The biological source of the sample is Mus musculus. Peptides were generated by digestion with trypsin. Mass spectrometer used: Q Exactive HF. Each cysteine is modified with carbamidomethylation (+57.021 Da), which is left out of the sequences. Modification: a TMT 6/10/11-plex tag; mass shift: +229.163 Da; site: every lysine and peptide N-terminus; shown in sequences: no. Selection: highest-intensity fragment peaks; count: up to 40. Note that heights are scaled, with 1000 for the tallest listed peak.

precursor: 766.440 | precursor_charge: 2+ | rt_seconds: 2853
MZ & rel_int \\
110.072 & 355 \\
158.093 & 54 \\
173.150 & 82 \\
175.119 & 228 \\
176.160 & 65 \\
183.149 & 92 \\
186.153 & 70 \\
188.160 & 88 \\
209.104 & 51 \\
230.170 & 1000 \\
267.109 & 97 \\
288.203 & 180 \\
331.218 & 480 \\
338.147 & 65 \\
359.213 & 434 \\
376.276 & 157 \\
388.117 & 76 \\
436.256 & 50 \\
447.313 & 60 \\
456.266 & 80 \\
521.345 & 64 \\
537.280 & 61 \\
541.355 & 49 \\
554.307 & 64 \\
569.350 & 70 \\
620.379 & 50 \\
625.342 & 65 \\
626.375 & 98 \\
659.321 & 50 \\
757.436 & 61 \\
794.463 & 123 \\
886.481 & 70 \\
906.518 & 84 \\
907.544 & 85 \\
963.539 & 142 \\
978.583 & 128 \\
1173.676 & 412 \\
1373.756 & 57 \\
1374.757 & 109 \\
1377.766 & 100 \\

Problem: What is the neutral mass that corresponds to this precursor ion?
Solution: 1530.865 Da, found by subtracting 1.00728 from the m/z and multiplying the difference by 2.

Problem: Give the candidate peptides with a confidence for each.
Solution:
1. EPLGPALAHELR [probable, 90%]

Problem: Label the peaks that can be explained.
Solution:
ion	m/z
intact tag	230.170
a1	331.218
b1	359.213
y11	1173.676
immonium H	110.072
y1	175.119
y2	288.203
y9	963.539
b8	978.583
b6	794.463
b4	626.375
internal HE	267.109
b7	907.544
y8	906.518
b2	456.266
b3	569.350
internal AHE	338.147
y5	625.342
y4	554.307
precursor-H2O++	757.436
y4-NH3	537.280
y1-NH3	158.093
internal AH	209.104
internal PLGPA	436.256
a3	541.355